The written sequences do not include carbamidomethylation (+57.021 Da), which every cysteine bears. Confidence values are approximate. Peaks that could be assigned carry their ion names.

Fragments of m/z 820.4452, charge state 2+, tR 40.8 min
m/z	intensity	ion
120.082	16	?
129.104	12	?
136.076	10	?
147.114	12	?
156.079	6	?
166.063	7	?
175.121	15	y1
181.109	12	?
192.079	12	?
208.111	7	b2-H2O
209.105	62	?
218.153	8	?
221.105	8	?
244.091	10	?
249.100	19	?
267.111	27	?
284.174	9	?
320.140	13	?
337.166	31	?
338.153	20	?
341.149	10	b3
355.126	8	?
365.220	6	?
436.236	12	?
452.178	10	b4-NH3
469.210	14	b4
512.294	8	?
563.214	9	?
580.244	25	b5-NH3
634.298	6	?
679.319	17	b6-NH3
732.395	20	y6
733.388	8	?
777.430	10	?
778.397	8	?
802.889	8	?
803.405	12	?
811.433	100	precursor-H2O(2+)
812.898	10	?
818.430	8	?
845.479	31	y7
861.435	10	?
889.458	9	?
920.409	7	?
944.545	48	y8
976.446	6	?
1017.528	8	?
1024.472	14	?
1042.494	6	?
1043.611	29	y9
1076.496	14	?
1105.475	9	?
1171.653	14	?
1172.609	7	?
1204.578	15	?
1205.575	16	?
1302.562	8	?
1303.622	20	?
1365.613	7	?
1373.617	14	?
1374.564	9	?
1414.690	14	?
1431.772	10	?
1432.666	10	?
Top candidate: QPDQQVVINCAIVR
Reliability: firm, 99%
Modified residues: only the fixed ones
Molecular formula: C69H118N22O22S
Calculated mass: 1638.8512 Da
Matched intensity: 34%
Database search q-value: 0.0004
Species: Homo sapiens
Observed mass: 1638.876 Da
Peptide ends: one end was not made by the enzyme

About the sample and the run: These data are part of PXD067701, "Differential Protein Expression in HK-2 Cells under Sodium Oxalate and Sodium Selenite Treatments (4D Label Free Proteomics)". Sample from Homo sapiens. Sample details: strain: HK-2; material: cells. The enzyme used for digestion was trypsin. Instrument: Q Exactive; fragmentation: HCD.